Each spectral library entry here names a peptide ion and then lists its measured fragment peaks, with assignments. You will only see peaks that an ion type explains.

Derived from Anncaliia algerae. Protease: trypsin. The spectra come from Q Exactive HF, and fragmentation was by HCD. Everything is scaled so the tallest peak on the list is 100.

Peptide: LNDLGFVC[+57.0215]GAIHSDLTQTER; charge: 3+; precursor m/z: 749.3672
110.0719 7 immonium H
120.0810 21 immonium F
175.1196 18 y1
177.1019 8 internal-GF-CO
200.1386 8 a2
201.1230 9 internal-DL-CO
202.0825 4 internal-ND-CO
205.0966 12 internal-GF
211.1085 14 b2-NH3
228.1343 42 b2
229.1172 5 internal-DL
230.0777 16 internal-ND
286.1392 12 internal-DLG
289.0966 18 internal-C[+57.0215]GA
304.1636 13 y2
318.1818 7 internal-LGF
325.1484 6 b3-H2O
326.1340 17 b3-NH3
343.1614 100 b3
400.1812 8 internal-NDLG
402.1780 8 internal-C[+57.0215]GAI
405.2107 14 y3
433.2094 4 internal-DLGF
513.2686 4 b5
533.2750 5 y4
543.7628 15 y9^2
600.3021 4 y10^2
634.3170 14 y5
664.3345 10 y12^2
735.3438 6 y13-H2O^2
744.3484 25 y13^2
747.3987 21 y6
785.3828 4 y14-NH3^2
793.8822 18 y14^2
794.3871 19 y14^2 isotope
862.4243 12 y7
867.4159 10 y15^2
886.9105 7 y16-H2O^2
895.9289 36 y16^2
949.4598 42 y8
952.4669 9 y17^2
1009.9728 8 y18^2
1069.4982 5 y9-NH3
1070.5018 6 y9-NH3 isotope
1086.5186 56 y9
1199.6056 16 y10
1270.6268 5 y11
1327.6604 16 y12
Estimated probability: 99%

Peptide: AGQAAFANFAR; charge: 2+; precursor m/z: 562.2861
101.0714 78 a2
120.0811 30 immonium F
129.0659 38 b2
143.0821 5 internal-AA
158.0927 5 y1-NH3
172.1087 6 internal-QA-CO
175.1191 27 y1
186.0878 28 internal-GQ
191.1184 5 internal-AF-CO
200.1034 9 internal-QA
219.1147 8 internal-AF
229.1306 12 a3
240.0979 6 b3-NH3
246.1563 7 y2
257.1245 70 b3
271.1415 5 internal-QAA
290.1502 5 internal-AAF
300.1663 6 a4
311.1350 8 b4-NH3
328.1610 24 b4
333.1565 8 internal-FAN
376.1958 6 y3-NH3
382.1729 6 b5-NH3
393.2247 7 y3
399.1991 8 b5
507.2664 21 y4
578.3052 56 y5
725.3724 94 y6
796.4097 100 y7
867.4462 81 y8
Estimated probability: 99%

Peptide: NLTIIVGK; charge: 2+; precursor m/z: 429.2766
129.1022 30 y1-H2O
200.1389 100 a2
204.1341 32 y2
228.1348 22 b2
303.2010 46 y3
328.2223 28 internal-LTI
416.2850 25 y4
630.4200 26 y6
Estimated probability: 99%